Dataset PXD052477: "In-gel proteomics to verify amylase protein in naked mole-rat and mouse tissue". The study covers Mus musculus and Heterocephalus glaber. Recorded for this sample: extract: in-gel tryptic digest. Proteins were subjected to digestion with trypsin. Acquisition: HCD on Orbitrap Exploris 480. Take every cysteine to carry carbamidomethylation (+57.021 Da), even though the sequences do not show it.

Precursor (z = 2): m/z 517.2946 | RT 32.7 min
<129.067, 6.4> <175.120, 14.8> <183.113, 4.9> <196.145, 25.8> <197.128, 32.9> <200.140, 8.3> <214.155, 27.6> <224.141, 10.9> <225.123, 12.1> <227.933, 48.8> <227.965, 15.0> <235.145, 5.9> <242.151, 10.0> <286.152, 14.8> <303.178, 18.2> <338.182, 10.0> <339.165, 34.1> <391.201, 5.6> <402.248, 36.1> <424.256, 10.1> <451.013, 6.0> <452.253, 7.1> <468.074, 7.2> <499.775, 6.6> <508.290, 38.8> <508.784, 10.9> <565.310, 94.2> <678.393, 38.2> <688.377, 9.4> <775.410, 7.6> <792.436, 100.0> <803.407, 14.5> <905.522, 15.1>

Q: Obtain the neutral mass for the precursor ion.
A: 1032.575 Da, the result of (m/z minus 1.00728) times 2.

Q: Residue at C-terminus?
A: The residue is arginine (R).

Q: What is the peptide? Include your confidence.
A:
* QLNIYVQR (prob. 99%)

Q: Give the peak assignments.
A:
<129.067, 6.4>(unknown) <175.120, 14.8>(y1) <183.113, 4.9>(unknown) <196.145, 25.8>(unknown) <197.128, 32.9>(unknown) <200.140, 8.3>(unknown) <214.155, 27.6>(a2) <224.141, 10.9>(b2-H2O) <225.123, 12.1>(b2-NH3) <227.933, 48.8>(unknown) <227.965, 15.0>(unknown) <235.145, 5.9>(unknown) <242.151, 10.0>(b2) <286.152, 14.8>(y2-NH3) <303.178, 18.2>(y2) <338.182, 10.0>(b3-H2O) <339.165, 34.1>(b3-NH3) <391.201, 5.6>(internal NIY) <402.248, 36.1>(y3) <424.256, 10.1>(unknown) <451.013, 6.0>(unknown) <452.253, 7.1>(b4-NH3) <468.074, 7.2>(unknown) <499.775, 6.6>(unknown) <508.290, 38.8>(prec-H2O++) <508.784, 10.9>(prec-NH3++) <565.310, 94.2>(y4) <678.393, 38.2>(y5) <688.377, 9.4>(unknown) <775.410, 7.6>(y6-NH3) <792.436, 100.0>(y6) <803.407, 14.5>(unknown) <905.522, 15.1>(y7)

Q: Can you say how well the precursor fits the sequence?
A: Theoretical m/z = 517.2931, thus error = +2.9 ppm.

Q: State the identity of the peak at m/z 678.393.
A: Assignment for m/z 678.393: y5, i.e. the last 5 residues (IYVQR), charge 1+.

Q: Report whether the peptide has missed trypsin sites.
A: Missed cleavages: none.